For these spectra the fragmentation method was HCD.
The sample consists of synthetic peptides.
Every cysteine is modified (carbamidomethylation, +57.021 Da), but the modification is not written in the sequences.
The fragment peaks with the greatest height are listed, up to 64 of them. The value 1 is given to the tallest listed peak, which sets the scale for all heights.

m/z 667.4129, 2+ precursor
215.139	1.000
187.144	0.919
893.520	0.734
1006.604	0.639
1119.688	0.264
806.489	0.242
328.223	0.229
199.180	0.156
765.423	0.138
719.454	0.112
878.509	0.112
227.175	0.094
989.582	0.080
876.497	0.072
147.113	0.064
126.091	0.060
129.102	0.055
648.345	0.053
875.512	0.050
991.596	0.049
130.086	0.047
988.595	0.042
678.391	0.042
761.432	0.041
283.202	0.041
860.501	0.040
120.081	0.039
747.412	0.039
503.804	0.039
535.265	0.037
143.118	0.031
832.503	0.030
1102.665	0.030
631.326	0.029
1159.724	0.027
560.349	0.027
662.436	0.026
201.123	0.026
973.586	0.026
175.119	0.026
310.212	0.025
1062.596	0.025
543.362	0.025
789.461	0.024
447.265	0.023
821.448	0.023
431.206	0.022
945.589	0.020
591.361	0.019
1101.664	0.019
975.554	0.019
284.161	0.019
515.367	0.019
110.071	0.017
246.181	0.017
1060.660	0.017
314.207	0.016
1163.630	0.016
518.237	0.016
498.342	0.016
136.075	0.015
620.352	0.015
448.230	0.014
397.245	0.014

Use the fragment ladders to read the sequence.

Precursor record: m/z 667.4129 | charge 2+ | neutral mass 1332.811 Da.

y series from the C-terminal end, starting value H2O + H+ (19.018):
y1 147.113: +128.095 = K
y2 246.181: +99.068 = V
y4 515.367: +269.186 = possibly L/I + R
y5 662.436: +147.069 = F
y6 719.454: +57.018 = G
y7 806.489: +87.035 = S
y8 893.520: +87.031 = S
y9 1006.604: +113.084 = L/I
y10 1119.688: +113.084 = L/I
The gap from the last y ion to the whole peptide (MH+) is 214.13, which corresponds to possibly L/I + T

The b ladder begins at 1.007 (a proton) and is read from the N-terminus:
b2 215.139: +214.132 = possibly L/I + T
b3 328.223: +113.084 = L/I
b(n) 975.554: +647.331 = an unresolved gap
From the last b ion up to MH+ less water: 340.25 = an unresolved gap

b 975.554 plus y 515.367 differs from the neutral mass plus two protons by 156.10 = R
b 975.554 plus y 246.181 differs from the neutral mass plus two protons by 113.09 = L/I

That gives (214.132 Da)LLSSGFRLVK; these steps do not settle the rest. I and L are not distinguished.

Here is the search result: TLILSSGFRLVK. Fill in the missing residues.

214.132 Da is TL, whose residues add up to 214.132.
The whole peptide comes to 1332.813 Da, against 1332.811 measured.

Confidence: 99%
Fragment annotation:
imm. F	120.081
y1-H2O+	129.102
y1-NH3+	130.086
y1+	147.113
a2+	187.144
internal LI-CO	199.180
internal LS	201.123
b2+	215.139
internal LI	227.175
y2+	246.181
b3-H2O+	310.212
internal ILS	314.207
b3+	328.223
y8++	447.265
internal SGFR	448.230
y4-NH3+	498.342
y9++	503.804
y4+	515.367
y10++	560.349
y5+	662.436
y6+	719.454
y7-NH3+	789.461
y7+	806.489
y8-H2O+	875.512
y8-NH3+	876.497
y8+	893.520
b9+	975.554
y9-H2O+	988.595
y9-NH3+	989.582
y9+	1006.604
y10-NH3+	1102.665
y10+	1119.688